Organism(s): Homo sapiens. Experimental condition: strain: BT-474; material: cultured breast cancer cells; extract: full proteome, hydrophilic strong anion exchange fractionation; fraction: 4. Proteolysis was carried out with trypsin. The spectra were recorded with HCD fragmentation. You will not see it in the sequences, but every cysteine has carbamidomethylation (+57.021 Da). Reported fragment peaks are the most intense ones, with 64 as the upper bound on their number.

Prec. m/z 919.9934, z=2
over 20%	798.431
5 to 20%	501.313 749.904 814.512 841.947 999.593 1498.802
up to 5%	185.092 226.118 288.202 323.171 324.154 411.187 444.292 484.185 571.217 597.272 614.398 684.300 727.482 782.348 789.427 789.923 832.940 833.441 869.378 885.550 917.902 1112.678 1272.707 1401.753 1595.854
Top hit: [Carbamyl]-LSPPECLNASLLGGVLR 99%
Theoretical neutral mass: 1837.9720 Da | Share of listed intensity explained: 96% | Cleavages seen: 14 of 16 | Stretches of unproven order: G14-V15, L16-R17
Labelled peaks: internal-SP 185.09 | b(2)-H2O 226.12 | y(2) 288.20 | b(3)-H2O 323.17 | internal-PPE 324.15 | internal-SPPE 411.19 | y(4) 444.29 | internal-PPEC 484.19 | y(5) 501.31 | internal-PPECL 597.27 | y(6) 614.40 | y(7) 727.48 | y(14)++ 749.90 | y(15)-H2O++ 789.43 | y(15)-NH3++ 789.92 | y(15)++ 798.43 | y(8) 814.51 | y(16)-H2O++ 832.94 | y(16)-NH3++ 833.44 | y(16)++ 841.95 | y(9) 885.55 | y(10) 999.59 | y(11) 1112.68 | y(12) 1272.71 | y(13) 1401.75 | y(14) 1498.80 | y(15) 1595.85